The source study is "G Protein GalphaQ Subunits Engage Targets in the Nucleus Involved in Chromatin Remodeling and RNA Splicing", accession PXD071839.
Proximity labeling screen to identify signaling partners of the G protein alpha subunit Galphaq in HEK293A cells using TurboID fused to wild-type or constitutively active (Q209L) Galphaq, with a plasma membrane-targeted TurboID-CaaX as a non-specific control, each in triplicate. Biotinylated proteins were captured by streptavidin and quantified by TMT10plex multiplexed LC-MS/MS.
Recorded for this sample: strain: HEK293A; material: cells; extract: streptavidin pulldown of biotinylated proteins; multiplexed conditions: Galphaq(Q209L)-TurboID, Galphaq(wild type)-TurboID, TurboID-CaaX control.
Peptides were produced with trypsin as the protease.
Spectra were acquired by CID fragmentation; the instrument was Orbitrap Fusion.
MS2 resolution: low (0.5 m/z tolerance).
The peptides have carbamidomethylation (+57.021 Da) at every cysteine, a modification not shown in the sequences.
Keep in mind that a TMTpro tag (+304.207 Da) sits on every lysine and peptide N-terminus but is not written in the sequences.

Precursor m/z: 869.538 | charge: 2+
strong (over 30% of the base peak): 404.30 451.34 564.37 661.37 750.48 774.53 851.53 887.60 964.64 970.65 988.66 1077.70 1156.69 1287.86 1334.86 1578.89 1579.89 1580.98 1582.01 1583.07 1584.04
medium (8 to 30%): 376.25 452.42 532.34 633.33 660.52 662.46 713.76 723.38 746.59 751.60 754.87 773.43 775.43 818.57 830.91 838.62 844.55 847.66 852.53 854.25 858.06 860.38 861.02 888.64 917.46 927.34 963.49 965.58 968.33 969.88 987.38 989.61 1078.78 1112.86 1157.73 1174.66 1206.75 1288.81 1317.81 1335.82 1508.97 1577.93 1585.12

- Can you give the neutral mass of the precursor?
  Result 1737.061 Da; calc: (m/z − 1.00728) × 2.

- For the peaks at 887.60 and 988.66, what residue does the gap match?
  Spacing 101.06 -> threonine (T), residue mass 101.05.

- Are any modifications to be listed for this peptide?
  No modification to report.

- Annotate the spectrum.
  376.25 = a1, 404.30 = b1, 451.34 = y1, 452.42 = y1 13C, 532.34 = b2, 564.37 = y2, 633.33 = a3, 661.37 = b3, 662.46 = b3 13C, 750.48 = y3, 751.60 = y3 13C, 774.53 = b4, 775.43 = b4 13C, 851.53 = y4, 852.53 = y4 13C, 860.38 = prec-H2O++, 887.60 = b5, 888.64 = b5 13C, 964.64 = y5, 965.58 = y5 13C, 970.65 = b6-H2O, 988.66 = b6, 989.61 = b6 13C, 1077.70 = y6, 1078.78 = y6 13C, 1156.69 = b7-H2O, 1157.73 = b7-H2O 13C, 1174.66 = b7, 1206.75 = y7, 1287.86 = b8, 1288.81 = b8 13C, 1317.81 = y8-NH3, 1334.86 = y8, 1335.82 = y8 13C

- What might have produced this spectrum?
  VQEIITWLK
Chance of being right: 0.99
Next best: none